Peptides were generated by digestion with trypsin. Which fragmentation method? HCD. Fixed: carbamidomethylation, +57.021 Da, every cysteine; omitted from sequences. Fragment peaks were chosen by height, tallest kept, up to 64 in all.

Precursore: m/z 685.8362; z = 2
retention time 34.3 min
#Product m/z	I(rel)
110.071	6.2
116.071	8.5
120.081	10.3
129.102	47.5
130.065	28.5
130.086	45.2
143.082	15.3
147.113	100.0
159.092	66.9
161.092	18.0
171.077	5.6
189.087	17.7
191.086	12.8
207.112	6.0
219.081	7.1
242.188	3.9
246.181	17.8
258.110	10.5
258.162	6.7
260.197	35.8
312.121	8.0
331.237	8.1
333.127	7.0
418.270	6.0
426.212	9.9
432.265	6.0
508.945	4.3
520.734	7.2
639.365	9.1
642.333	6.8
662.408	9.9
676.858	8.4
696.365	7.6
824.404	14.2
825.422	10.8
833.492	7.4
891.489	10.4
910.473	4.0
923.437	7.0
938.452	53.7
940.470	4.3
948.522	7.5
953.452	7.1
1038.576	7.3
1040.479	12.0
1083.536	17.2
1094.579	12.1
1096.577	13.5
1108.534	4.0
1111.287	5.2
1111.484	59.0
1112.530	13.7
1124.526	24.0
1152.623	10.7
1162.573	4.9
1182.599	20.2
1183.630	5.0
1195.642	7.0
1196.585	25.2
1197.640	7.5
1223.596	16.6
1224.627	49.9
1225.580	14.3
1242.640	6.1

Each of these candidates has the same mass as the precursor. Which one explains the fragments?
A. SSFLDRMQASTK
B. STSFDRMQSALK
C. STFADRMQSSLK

B, namely STSFDRMQSALK.

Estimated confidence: confident, 99%
Peak labels: 120.08 is imm. F | 129.10 is y1-18 | 130.09 is y1-17 | 147.11 is y1 | 161.09 is a2 | 171.08 is b2-18 | 189.09 is b2 | 242.19 is y2-18 | 258.11 is b3-18 | 260.20 is y2 | 331.24 is y3 | 418.27 is y4 | 520.73 is b9^2+ | 642.33 is y11^2+ | 1111.48 is b10 | 1182.60 is y10